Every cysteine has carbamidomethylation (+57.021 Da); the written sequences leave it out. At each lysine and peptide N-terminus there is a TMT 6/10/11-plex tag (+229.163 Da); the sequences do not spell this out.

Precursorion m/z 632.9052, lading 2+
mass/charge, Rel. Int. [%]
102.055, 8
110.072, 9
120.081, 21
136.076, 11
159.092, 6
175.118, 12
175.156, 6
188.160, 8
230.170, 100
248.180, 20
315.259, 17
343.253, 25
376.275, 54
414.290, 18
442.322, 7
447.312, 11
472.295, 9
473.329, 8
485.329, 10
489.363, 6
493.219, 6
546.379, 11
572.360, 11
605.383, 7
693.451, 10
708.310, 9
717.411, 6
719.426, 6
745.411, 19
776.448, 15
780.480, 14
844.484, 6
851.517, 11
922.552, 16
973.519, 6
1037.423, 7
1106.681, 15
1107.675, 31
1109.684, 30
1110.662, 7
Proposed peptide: LAASFGIK (firm)
Calculated mass: 1263.7957 Da | Error: +0.2 ppm | Bond coverage: 7 of 7 | Neutral mass: 1263.796 Da | Stretches of unproven order: none
Peak identities:
  120.081 immonium F
  230.170 tag ion
  315.259 a1
  343.253 b1
  376.275 y1
  414.290 b2
  485.329 b3
  489.363 y2
  546.379 y3
  572.360 b4
  693.451 y4
  719.426 b5
  776.448 b6
  780.480 y5
  851.517 y6
  922.552 y7

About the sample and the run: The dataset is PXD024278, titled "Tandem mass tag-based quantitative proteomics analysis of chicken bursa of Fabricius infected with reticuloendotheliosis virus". Sample source (organism): Gallus gallus. Digestion protease: trypsin. These are HCD spectra acquired on Q Exactive Plus.